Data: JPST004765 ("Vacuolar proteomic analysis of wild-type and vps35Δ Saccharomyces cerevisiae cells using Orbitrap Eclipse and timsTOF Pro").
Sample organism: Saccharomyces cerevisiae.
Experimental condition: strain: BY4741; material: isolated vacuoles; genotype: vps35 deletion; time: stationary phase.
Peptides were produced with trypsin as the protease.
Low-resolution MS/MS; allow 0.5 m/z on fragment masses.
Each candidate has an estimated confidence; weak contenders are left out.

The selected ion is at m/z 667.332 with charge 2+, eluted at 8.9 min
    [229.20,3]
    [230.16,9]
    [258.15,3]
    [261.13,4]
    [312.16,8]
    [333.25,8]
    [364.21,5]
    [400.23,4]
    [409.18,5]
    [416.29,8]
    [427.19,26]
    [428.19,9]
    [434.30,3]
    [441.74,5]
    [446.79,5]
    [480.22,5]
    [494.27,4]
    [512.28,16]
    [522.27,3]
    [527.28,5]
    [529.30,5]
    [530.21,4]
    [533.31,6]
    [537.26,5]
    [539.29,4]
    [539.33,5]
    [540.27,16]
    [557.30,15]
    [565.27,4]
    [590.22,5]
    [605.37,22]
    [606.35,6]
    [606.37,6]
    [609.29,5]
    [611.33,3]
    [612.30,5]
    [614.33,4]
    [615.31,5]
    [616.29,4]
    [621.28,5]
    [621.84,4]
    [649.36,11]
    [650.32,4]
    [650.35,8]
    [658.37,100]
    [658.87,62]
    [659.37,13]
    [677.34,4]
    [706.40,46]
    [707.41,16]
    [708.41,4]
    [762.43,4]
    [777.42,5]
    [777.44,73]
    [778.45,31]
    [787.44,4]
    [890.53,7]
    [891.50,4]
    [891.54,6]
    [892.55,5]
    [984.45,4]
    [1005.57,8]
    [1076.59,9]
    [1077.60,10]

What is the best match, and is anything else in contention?
QEADIATGNTSVK (99%)

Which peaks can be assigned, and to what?
229.20 = y2-17; 230.16 = a2; 258.15 = b2; 312.16 = b3-17; 333.25 = y3; 427.19 = b4-17; 428.19 = b4-17 isotope; 434.30 = y4; 529.30 = a5; 539.33 = b5-18; 540.27 = b5-17; 557.30 = b5; 605.37 = y6; 606.35 = y6 isotope; 611.33 = b6-17; 658.37 = precursor-18^2; 706.40 = y7; 707.41 = y7 isotope; 777.44 = y8; 778.45 = y8 isotope; 890.53 = y9; 891.50 = y9 isotope; 984.45 = b10-17; 1005.57 = y10; 1076.59 = y11

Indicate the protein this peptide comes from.
Transcription factor IIIB 70 kDa subunit (BRF1, P29056), residues 505 to 517.

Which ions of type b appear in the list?
b2 and b5.

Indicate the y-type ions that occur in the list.
y3, y4, y6, y7, y8, y9, y10 and y11.

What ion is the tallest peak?
mz=658.37; ion=precursor-18^2; description=the whole peptide after loss of water